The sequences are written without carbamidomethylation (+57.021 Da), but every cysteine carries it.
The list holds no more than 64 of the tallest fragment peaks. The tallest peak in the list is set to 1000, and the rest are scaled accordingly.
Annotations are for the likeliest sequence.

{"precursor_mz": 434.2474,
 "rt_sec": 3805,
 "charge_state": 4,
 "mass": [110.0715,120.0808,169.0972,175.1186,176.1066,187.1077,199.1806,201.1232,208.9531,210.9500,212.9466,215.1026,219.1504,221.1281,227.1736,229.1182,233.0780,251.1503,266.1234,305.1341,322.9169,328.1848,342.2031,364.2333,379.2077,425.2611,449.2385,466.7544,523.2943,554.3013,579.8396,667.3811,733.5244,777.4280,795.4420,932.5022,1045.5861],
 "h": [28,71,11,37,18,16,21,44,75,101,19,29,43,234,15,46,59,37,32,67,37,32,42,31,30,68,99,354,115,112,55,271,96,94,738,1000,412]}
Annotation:
175.12: y1
425.26: y3
554.30: y4
667.38: y5
795.44: y6
932.50: y7
466.75: y7 2+
1045.59: y8
523.29: y8 2+
579.84: y9 2+
777.43: y6-H2O
221.13: a2
187.11: internal VD-CO
199.18: internal LI-CO
201.12: internal DL-CO
215.10: internal VD
227.17: internal LI
229.12: internal DL
251.15: internal IH
266.12: internal HQ
328.18: internal VDL
342.20: internal DLI
364.23: internal IIH
379.21: internal IHQ
110.07: Imm-H
120.08: Imm-F
First choice: TFVDLIIHQIEHLR (confidence 0.98)
Mods: none; Monoisotopic mass: 1732.9624 Da; Precursor error: -1.1 ppm; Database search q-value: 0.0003; Protein: UTP--glucose-1-phosphate uridylyltransferase (PPAR00522_LOCUS8569, A0A7S0UYF8); Position in protein: 103-116; Observed mass: 1732.960 Da; Order taken from the database: T1-L5, H12-L13

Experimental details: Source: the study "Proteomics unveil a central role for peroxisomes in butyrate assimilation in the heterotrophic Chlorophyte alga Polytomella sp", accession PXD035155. Source organism: Polytomella sp. SAG 198.80. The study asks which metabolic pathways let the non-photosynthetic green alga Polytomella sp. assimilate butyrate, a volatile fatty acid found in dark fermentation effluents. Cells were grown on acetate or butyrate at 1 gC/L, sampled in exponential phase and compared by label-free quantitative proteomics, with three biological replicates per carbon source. Sample details: strain: SAG 198.80; material: cells; medium: HAP medium with acetate (1 gC/L); time: exponential growth phase. Enzyme used for proteolysis: trypsin. Instrument = Q Exactive HF.